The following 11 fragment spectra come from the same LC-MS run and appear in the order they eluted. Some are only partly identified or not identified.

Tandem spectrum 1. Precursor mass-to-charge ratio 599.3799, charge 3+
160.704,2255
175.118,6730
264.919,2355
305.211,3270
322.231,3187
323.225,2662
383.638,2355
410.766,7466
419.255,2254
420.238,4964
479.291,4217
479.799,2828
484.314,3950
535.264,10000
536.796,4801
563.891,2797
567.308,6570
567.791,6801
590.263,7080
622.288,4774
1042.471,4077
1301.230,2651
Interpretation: unidentified

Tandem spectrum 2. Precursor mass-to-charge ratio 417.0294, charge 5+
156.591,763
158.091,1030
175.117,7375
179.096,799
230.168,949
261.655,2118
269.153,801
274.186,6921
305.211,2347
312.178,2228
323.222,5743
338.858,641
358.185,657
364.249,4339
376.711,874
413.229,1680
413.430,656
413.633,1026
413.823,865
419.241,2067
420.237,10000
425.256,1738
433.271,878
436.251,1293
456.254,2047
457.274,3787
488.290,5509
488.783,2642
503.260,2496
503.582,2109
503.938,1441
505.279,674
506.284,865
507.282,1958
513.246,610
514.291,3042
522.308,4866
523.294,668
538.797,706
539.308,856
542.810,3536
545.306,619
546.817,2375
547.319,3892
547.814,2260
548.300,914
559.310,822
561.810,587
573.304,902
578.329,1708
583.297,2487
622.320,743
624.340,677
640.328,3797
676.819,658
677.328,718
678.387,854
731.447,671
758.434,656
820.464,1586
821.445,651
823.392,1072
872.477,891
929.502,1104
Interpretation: unknown

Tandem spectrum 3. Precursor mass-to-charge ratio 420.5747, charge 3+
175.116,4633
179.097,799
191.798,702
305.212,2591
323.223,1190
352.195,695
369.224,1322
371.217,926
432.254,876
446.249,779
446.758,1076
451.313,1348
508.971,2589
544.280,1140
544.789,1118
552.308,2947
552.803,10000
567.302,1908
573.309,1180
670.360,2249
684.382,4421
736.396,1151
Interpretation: (tmtpro)-ERPGFPPR
Certainty: 80%
Could also be: none of these, probability 20%
Peak annotations:
| m/z | ion |
|---|---|
| 175.12 | y1 |
| 305.21 | tag ion |
| 352.20 | y3-17 |
| 369.22 | y3 |
| 446.25 | b5^2 |
| 573.31 | y5 |
| 670.36 | y6 |

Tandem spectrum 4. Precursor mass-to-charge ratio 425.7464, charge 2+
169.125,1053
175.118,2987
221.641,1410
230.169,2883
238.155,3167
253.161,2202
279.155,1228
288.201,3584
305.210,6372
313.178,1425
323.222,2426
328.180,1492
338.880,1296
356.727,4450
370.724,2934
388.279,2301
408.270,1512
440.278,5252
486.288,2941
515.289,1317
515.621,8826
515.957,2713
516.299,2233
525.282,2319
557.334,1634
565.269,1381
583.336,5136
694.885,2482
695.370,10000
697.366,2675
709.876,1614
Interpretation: not identified

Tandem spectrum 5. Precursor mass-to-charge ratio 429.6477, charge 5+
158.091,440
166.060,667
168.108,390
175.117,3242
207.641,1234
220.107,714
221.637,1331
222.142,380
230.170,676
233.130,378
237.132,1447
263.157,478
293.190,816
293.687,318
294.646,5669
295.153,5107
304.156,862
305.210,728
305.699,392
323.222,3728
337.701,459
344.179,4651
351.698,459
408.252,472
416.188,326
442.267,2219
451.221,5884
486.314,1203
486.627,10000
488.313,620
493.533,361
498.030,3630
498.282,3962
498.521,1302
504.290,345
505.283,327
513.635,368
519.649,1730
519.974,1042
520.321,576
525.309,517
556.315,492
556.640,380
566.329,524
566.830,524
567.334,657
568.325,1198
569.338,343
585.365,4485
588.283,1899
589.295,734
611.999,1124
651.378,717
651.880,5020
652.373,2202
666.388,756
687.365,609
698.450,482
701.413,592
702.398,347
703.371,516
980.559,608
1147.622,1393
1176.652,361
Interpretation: no peptide assigned

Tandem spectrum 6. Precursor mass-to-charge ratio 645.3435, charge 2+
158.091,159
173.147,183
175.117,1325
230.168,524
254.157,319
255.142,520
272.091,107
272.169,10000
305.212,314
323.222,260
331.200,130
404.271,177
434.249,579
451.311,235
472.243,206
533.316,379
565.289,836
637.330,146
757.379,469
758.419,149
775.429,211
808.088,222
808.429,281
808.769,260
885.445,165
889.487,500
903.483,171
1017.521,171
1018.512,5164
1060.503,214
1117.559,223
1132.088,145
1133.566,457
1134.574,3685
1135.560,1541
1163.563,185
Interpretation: (tmtpro)-EMPLQDPR
Certainty: 85%
Could also be: none of these, probability 15%
Mass error: -3.5 ppm; Order not fixed by the main ion series: P3-L4
Peak annotations:
| m/z | ion |
|---|---|
| 158.09 | y1-17 |
| 175.12 | y1 |
| 254.16 | y2-18 |
| 255.14 | y2-17 |
| 272.17 | y2 |
| 305.21 | tag ion |
| 434.25 | b1 |
| 565.29 | b2 |
| 775.43 | b4 |
| 903.48 | b5 |
| 1018.51 | b6 |

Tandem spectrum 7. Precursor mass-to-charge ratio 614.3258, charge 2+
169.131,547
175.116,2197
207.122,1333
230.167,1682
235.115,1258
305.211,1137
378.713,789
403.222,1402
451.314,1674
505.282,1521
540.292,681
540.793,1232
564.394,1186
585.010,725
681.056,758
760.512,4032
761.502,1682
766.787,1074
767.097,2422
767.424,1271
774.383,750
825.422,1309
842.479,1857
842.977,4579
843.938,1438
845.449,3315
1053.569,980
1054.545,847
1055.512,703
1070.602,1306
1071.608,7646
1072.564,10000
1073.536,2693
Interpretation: no confident match

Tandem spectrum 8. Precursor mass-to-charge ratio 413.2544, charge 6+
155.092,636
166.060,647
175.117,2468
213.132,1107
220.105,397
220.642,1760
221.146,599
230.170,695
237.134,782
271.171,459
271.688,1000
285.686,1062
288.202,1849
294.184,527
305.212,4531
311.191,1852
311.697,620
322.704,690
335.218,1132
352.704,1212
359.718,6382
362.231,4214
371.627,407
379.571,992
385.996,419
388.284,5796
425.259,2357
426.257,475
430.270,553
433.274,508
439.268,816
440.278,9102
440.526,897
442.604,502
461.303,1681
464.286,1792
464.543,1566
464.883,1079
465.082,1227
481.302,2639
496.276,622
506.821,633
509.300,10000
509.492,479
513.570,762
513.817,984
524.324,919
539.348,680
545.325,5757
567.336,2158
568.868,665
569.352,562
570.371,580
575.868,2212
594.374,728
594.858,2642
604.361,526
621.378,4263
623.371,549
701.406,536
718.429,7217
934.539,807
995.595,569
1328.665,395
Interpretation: (tmtpro)-GFIYK(tmtpro)SK(tmtpro)LAEHIR
Certainty: 50%
Could also be: none of these, probability 50%
Peak annotations:
| m/z | ion |
|---|---|
| 175.12 | y1 |
| 213.13 | y3^2 |
| 271.17 | y2-17 |
| 288.20 | y2 |
| 305.21 | tag ion |
| 362.23 | b1 |
| 425.26 | y3 |
| 481.30 | a2 |
| 509.30 | b2 |

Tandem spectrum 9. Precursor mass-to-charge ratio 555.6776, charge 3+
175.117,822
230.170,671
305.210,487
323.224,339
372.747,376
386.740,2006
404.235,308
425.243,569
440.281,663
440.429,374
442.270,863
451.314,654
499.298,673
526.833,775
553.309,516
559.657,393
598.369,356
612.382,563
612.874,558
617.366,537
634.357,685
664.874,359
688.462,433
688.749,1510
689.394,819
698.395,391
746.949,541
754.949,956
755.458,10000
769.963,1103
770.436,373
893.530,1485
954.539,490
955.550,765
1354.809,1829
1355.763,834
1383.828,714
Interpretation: no confident match

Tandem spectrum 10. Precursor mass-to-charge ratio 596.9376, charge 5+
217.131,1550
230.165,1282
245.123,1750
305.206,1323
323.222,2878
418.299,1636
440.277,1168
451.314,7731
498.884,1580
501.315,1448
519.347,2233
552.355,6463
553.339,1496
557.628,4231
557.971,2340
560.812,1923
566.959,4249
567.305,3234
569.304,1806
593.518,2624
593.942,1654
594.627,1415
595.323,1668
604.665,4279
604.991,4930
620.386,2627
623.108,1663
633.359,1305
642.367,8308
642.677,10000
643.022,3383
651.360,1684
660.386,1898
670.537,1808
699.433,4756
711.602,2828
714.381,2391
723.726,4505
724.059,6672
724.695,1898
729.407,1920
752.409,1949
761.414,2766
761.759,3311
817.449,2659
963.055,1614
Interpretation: no confident match

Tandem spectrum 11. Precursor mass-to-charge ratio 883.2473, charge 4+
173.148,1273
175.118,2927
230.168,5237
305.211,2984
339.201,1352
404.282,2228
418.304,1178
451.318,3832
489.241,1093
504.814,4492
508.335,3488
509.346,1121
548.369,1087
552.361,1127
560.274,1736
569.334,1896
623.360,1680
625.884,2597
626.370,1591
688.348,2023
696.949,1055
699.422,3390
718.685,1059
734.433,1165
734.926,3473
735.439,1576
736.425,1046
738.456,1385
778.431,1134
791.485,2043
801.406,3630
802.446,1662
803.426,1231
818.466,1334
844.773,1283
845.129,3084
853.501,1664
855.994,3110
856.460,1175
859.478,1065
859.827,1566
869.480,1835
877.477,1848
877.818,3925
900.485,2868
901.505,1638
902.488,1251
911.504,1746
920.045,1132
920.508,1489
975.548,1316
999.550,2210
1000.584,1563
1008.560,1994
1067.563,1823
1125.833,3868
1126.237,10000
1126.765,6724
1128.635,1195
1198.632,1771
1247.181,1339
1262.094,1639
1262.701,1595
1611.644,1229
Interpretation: no reliable match

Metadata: Species listed for the study: Homo sapiens and Bos taurus. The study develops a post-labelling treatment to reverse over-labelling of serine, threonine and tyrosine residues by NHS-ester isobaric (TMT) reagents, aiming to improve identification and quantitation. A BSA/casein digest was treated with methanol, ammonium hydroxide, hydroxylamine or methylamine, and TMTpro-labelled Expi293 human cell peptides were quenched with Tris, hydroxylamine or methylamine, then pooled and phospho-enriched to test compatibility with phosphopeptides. Sample conditions: strain: Expi293; material: cell line tryptic peptides; treatment: Tris quench. The proteins were cleaved with trypsin. The peptide ions were fragmented by HCD; the mass spectrometer was Orbitrap Ascend.